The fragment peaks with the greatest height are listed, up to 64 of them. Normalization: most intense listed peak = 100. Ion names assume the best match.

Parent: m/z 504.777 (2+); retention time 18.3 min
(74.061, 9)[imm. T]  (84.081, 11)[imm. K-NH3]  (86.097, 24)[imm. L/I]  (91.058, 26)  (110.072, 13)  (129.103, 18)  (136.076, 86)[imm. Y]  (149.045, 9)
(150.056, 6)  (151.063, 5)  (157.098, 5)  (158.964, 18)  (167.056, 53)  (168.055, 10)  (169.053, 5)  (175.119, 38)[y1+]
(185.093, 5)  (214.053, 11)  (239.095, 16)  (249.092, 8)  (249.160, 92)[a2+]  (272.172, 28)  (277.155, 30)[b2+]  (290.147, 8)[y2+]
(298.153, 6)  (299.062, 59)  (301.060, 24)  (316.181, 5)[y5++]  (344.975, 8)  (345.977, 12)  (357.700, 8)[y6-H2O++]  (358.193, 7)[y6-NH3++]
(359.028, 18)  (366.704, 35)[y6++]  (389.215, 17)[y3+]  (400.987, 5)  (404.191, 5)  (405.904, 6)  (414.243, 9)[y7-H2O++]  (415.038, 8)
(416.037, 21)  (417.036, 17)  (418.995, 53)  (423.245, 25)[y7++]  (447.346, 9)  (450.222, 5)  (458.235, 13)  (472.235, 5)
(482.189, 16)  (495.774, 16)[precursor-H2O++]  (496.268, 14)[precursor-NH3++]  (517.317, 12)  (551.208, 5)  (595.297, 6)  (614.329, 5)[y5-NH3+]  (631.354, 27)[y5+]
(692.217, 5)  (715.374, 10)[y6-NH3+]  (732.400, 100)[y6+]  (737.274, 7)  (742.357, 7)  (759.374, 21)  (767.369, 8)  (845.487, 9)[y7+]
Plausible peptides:
- YLTNKVDR [99%]
Modifications: none
Formula: C44H73N13O14
Protein: Phosphoribosylformylglycinamidine synthase (PFAS, O15067)
Observed mass: 1007.539 Da
Residues the ladder does not order: N4-K5

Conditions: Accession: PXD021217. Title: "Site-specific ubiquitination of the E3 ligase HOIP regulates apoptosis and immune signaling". Sample source (organism): Homo sapiens. The sample: strain: HEK293T; material: cells; extract: GST-linear TUBE pulldown, in-gel tryptic digest. The peptides come from proteins digested with trypsin. Fragmentation: HCD; instrument: Q Exactive.